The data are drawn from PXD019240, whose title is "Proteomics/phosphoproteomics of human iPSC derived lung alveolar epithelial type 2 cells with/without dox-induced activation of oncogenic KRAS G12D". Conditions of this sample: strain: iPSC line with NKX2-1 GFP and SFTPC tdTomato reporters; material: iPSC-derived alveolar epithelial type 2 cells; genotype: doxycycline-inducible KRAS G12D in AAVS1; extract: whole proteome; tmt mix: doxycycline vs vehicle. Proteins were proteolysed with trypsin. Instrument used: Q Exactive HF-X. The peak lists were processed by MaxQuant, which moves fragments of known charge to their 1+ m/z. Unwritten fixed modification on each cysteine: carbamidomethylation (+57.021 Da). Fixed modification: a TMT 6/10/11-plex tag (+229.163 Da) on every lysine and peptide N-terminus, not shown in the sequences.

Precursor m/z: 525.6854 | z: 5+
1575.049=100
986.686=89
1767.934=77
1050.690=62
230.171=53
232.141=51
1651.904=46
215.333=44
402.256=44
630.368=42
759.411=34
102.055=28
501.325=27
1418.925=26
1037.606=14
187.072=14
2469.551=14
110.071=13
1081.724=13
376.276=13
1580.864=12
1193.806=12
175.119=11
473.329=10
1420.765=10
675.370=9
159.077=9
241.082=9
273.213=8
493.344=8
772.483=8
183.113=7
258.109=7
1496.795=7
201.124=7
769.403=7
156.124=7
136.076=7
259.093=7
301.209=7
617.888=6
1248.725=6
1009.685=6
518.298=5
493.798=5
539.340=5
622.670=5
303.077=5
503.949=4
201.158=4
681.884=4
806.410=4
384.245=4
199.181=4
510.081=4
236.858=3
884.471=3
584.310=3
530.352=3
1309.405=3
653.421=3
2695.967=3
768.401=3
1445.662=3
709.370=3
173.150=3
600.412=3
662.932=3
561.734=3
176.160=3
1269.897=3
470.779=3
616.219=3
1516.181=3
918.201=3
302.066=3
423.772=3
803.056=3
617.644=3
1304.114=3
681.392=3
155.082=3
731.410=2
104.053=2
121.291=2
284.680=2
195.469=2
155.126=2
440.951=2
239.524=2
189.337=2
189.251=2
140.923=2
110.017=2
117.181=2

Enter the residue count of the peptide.
20 residues.

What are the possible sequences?
ATVEEVDAAMNARPHKVDGR (confidence 99%)

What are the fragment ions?
175.12: y1; 232.14: y2; 470.78: y6++; 1037.61: y7; 503.95: y11+++; 1580.86: y12; 1651.90: y13; 622.67: y15+++; 301.21: b1; 402.26: b2; 501.33: b3; 630.37: b4; 759.41: b5; 384.25: b2-H2O; 273.21: a1; 473.33: a3; 731.41: a5; 258.11: internal DAA; 102.06: Imm-E; 104.05: Imm-M; 110.07: Imm-H; 230.17: intact tag

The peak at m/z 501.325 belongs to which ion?
m/z 501.325: b3, the first 3 residues (ATV), charge 1+.

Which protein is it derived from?
Heterogeneous nuclear ribonucleoprotein A1 (HNRNPA1, P09651), residues 63 to 82; the same sequence is also encoded elsewhere (other genes: 1).